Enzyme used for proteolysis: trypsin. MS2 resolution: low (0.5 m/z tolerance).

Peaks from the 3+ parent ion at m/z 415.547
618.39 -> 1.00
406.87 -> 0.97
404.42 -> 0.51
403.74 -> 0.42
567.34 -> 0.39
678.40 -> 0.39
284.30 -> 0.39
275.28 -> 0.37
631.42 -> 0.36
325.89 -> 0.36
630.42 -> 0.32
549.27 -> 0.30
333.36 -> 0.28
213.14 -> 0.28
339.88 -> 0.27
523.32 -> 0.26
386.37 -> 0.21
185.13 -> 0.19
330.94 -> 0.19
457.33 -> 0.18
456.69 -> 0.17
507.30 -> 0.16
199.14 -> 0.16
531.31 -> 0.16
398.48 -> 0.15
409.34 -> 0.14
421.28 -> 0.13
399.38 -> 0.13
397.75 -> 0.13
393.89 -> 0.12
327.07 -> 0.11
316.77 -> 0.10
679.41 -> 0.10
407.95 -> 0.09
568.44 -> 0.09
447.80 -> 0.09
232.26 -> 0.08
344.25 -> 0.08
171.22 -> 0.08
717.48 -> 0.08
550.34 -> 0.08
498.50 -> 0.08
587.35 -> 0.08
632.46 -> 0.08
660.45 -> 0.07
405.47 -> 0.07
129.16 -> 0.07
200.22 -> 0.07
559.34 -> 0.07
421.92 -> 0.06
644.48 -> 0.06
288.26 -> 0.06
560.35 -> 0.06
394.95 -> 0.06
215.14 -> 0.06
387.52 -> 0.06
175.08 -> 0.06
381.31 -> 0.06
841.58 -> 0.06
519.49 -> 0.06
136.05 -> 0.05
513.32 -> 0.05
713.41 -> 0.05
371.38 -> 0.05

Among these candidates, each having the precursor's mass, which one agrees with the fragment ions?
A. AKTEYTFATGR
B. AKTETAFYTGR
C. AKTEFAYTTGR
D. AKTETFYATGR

It is D, AKTETFYATGR.

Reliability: 0.99
Explained peaks:
- 136.05: imm. Y
- 175.08: y1
- 215.14: y2-NH3
- 232.26: y2
- 284.30: y5++
- 330.94: b6-H2O++
- 333.36: y3
- 339.88: b6++
- 404.42: y4
- 405.47: y4 isotope
- 421.28: b7++
- 447.80: b8-H2O++
- 456.69: b8++
- 507.30: b9++
- 513.32: b5-H2O
- 523.32: y9++
- 531.31: b5
- 567.34: y5
- 568.44: y5 isotope
- 587.35: y10++
- 660.45: b6-H2O
- 678.40: b6
- 679.41: b6 isotope
- 841.58: b7